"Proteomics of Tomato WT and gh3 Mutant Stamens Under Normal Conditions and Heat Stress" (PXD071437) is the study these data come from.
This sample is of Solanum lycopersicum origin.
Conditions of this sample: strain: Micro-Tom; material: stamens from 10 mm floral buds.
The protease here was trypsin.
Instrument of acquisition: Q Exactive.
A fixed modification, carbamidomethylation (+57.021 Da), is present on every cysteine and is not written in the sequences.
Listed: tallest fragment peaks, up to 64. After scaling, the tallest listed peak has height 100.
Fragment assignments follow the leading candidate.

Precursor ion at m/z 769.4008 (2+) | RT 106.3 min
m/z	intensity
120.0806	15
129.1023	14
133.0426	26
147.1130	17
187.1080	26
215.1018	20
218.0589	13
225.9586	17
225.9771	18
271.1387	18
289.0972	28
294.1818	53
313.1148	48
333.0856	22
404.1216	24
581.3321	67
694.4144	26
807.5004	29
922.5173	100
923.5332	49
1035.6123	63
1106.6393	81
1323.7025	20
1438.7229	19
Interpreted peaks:
| m/z | ion |
|---|---|
| 147.1130 | y1 |
| 294.1818 | y2 |
| 581.3321 | y5 |
| 694.4144 | y6 |
| 807.5004 | y7 |
| 922.5173 | y8 |
| 1035.6123 | y9 |
| 1106.6393 | y10 |
| 1323.7025 | y12 |
| 1438.7229 | y13 |
| 215.1018 | b2 |
| 129.1023 | y1-H2O |
| 187.1080 | a2 |
| 218.0589 | int. GC |
| 289.0972 | int. GCA |
| 333.0856 | int. DGC |
| 404.1216 | int. DGCA |
| 120.0806 | F immonium |
| 133.0426 | C(cam) immonium |
What it could be:
1. VDGCALDLITSVFK, probability 99%
Molecular formula: C68H112N16O22S
Bond coverage: 10 of 13
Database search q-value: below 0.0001
From protein: Prolamin-like domain-containing protein (A0A3Q7GED4)
Measured neutral mass: 1536.787 Da
Order taken from the database: G3-C4, T10-V12